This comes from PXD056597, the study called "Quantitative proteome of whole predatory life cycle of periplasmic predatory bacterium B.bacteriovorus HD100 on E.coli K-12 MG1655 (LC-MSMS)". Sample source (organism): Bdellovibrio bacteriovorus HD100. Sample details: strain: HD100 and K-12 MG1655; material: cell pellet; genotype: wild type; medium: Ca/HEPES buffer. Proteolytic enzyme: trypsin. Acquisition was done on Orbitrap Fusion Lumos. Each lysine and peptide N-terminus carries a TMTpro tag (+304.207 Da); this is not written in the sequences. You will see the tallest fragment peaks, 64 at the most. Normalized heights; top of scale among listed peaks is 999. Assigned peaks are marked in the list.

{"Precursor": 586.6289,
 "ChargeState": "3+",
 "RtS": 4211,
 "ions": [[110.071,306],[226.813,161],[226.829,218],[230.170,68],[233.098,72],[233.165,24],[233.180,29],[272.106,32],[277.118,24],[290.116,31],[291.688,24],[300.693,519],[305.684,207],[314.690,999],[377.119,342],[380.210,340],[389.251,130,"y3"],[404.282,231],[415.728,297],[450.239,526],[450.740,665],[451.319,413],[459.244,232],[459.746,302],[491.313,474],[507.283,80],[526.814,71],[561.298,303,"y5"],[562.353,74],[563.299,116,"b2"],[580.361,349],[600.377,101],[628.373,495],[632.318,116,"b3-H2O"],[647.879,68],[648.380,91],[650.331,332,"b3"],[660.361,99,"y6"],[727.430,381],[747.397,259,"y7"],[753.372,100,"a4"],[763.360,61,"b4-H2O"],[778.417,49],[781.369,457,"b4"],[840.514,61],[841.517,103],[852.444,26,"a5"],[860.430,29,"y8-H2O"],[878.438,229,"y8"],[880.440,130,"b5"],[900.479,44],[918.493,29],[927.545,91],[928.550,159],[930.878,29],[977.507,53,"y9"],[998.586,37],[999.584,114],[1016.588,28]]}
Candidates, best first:
* EESMVMSVGDTLR (confidence 99%)
Mods: only the fixed ones | Mass error: -0.6 ppm | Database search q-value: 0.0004 | Species: Bdellovibrio bacteriovorus | Stretches of unproven order: E1-E2, G9-D10, T11-R13
Probably co-isolated: VSHMASLFEK [z=3] - y1 451.319, b2 491.313, y2 580.361, b3 628.373, y3 727.430, y4 840.514, y5 927.545, y6 998.586